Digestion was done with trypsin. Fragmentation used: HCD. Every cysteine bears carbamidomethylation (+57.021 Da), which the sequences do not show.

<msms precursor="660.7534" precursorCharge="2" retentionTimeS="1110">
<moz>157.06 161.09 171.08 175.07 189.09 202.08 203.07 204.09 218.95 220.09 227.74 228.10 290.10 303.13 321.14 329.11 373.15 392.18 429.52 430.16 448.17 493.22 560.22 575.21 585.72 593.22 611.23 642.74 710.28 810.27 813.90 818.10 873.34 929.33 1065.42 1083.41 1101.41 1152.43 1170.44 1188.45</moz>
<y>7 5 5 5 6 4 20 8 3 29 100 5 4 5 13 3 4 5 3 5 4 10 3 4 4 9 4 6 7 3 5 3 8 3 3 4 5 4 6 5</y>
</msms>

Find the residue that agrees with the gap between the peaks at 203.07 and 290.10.
The gap comes to 87.03. The residue that fits is serine (S), residue mass 87.03.

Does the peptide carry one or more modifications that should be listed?
No, nothing to report.

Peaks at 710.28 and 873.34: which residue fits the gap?
The peaks are 163.06 apart, matching tyrosine (Y) with residue mass 163.06.

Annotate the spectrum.
161.09 [internal-TS-CO]; 171.08 [internal-TS-H2O]; 175.07 [a2+]; 189.09 [internal-TS]; 202.08 [y2-H2O+]; 203.07 [b2+]; 220.09 [y2+]; 290.10 [b3+]; 303.13 [y3-H2O+]; 321.14 [y3+]; 329.11 [b4-H2O+]; 392.18 [y4+]; 430.16 [b5-H2O+]; 448.17 [b5+]; 493.22 [y5+]; 593.22 [b6-H2O+]; 611.23 [b6+]; 710.28 [y7+]; 810.27 [b8-H2O+]; 873.34 [y8+]; 929.33 [b9+]; 1083.41 [b11-H2O+]; 1101.41 [b11+]; 1170.44 [b12-H2O+]; 1188.45 [b12+]

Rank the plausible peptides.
{"SDSGTYGCTATSN": "near certain, 99%"}

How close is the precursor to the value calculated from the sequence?
That is an error of -1.0 ppm, since the calculated m/z is 660.7541.